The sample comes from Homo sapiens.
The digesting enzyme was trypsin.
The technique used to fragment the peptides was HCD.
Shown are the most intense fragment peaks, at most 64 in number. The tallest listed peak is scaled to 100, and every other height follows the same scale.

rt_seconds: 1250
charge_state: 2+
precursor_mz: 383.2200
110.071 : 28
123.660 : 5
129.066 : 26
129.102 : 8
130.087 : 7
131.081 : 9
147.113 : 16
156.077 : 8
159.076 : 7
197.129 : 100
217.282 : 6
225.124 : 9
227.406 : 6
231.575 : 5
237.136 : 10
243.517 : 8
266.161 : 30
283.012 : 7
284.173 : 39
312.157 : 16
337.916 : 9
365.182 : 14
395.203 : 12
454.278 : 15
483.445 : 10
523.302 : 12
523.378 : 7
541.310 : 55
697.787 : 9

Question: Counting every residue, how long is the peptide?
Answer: Its length is 7 residues.

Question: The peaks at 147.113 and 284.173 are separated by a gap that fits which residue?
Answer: The gap equals 137.060 and corresponds to histidine (H), which has a residue mass of 137.059.

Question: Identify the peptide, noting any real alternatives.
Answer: [Gln->pyro-Glu]-QISAVHK 90%

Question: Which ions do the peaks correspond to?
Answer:
110.071 → imm. H
129.102 → y1-H2O
130.087 → y1-NH3
131.081 → internal SA-CO
147.113 → y1
159.076 → internal SA
197.129 → a2
225.124 → b2
237.136 → internal VH
266.161 → y2-H2O
284.173 → y2
312.157 → b3
365.182 → b4-H2O
395.203 → internal SAVH
454.278 → y4
523.302 → y5-H2O
541.310 → y5